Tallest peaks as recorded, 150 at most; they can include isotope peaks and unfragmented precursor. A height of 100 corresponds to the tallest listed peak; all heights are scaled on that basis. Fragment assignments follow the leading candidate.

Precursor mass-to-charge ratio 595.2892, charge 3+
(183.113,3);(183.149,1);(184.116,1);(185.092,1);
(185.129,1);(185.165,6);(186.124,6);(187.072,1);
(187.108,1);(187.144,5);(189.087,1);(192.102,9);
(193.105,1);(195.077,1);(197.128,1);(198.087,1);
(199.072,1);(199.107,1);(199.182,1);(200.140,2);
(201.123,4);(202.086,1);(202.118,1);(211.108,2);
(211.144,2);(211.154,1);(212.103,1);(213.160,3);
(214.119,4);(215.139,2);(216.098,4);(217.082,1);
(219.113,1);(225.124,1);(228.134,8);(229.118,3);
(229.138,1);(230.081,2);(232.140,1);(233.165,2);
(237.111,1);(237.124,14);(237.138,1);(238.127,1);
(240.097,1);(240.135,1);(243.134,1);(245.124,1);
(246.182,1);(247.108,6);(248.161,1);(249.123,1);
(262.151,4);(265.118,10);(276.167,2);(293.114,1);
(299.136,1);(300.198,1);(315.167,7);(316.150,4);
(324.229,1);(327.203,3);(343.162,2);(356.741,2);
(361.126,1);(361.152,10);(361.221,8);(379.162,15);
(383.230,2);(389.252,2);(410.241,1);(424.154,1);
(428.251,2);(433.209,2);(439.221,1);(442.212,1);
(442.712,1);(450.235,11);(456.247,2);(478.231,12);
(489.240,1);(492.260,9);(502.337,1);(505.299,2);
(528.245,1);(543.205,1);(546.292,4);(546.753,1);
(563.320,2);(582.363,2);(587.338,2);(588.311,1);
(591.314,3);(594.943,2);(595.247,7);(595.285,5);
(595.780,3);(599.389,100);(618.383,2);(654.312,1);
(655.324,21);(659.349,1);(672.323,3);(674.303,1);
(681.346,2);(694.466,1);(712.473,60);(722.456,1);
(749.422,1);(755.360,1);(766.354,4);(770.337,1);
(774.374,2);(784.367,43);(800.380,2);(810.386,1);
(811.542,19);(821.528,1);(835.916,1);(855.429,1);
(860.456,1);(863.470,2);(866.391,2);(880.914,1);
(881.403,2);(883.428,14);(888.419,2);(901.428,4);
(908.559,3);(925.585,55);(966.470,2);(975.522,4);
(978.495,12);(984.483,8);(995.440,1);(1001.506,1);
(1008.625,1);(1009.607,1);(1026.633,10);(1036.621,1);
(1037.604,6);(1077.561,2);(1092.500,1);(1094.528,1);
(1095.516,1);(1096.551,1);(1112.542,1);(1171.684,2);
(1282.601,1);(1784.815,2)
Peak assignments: 262.151 = y2 +SR | 361.221 = y3 +V | 492.260 = y4 +M | 655.324 = y5 +Y | 784.367 = y6 +E | 883.428 = y7 +V | 984.483 = y8 +T | 1112.542 = y9 +Q | 228.134 = b2 +LN | 456.247 = b4 +LD | 672.323 = b6 +SE | 800.380 = b7 +Q | 901.428 = b8 +T | 245.124 = y2-NH3 | 766.354 = y6-H2O | 966.470 = y8-H2O | 1094.528 = y9-H2O | 1095.516 = y9-NH3 | 211.108 = b2-NH3 | 439.221 = b4-NH3 | 654.312 = b6-H2O | 200.140 = a2 | 428.251 = a4 | 316.150 = LDS internal | 343.162 = NLD internal | 424.154 = EYM internal | 229.138 = b2 M+1
Plausible peptides:
#1 LNLDSEQTVEYMVSR	confident
Mods: none | Molecular formula: C75H122N20O28S | Calculated monoisotopic mass: 1782.8458 Da | Intensity explained: 22% | Backbone bonds with an ion: 10 of 14 | Protein match: 26S proteasome regulatory subunit RPN3 (RPN3, P40016) | Location: 411-425 | Order taken from the database: L1-N2, L3-D4, S5-E6, S14-R15

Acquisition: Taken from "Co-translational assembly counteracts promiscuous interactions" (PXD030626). The origin of the sample is Saccharomyces cerevisiae. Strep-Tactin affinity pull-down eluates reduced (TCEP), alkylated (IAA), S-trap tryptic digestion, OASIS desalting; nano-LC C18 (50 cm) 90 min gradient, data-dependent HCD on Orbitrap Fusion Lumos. The enzyme used for digestion was trypsin. Run on Orbitrap Fusion Lumos. Where isotope peaks gave a fragment's charge, it was converted to its singly charged m/z.